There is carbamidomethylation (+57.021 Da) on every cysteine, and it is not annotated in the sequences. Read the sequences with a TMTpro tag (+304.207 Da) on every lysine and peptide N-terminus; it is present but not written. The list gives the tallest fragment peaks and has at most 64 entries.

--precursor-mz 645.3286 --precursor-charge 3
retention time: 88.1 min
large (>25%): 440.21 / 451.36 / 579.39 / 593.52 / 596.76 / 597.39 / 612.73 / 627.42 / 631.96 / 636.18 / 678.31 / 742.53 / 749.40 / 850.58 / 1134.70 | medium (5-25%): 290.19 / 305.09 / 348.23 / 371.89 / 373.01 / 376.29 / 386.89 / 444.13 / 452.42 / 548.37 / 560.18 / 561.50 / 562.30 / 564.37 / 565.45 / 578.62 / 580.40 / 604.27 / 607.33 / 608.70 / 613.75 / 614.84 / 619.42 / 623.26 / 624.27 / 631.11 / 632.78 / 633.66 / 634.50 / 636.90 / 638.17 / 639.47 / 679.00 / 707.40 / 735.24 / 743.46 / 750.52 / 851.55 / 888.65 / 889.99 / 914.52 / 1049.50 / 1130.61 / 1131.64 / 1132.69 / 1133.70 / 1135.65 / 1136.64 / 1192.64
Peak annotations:
| m/z | ion |
|---|---|
| 451.36 | y1 |
| 579.39 | y2 |
| 290.19 | y2 2+ |
| 371.89 | y3 2+ |
| 593.52 | y7 2+ |
| 564.37 | b2 |
| 749.40 | b4 |
| 1192.64 | b8 |
| 596.76 | b8 2+ |
| 678.31 | b9 2+ |
| 604.27 | b3-NH3 |
| 561.50 | b7 2+ or y2-H2O |
| 742.53 | y3 or b10 2+ |
| 639.47 | precursor-H2O 3+ |
| 452.42 | y1 iso1 |
| 580.40 | y2 iso1 |
| 750.52 | b4 iso1 |
Possible identities: {"QMGQPCDAYQK": "secure"}
Formula: C70[13C]14H134N18[15N]4O25S2
Theoretical neutral mass: 1932.9683 Da
Share of listed intensity explained: 42%
Backbone bonds with an ion: 5 of 10
Organism: Homo sapiens
Observed mass: 1932.964 Da

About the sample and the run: The sample derives from Homo sapiens. The sample: strain: HEK293A; material: cells; extract: streptavidin pulldown of biotinylated proteins; multiplexed conditions: Galphaq(Q209L)-TurboID, Galphaq(wild type)-TurboID, TurboID-CaaX control. Proteins were cut into peptides with trypsin. Instrument = Orbitrap Fusion; fragmentation = CID. Fragment m/z values are accurate only to about 0.5.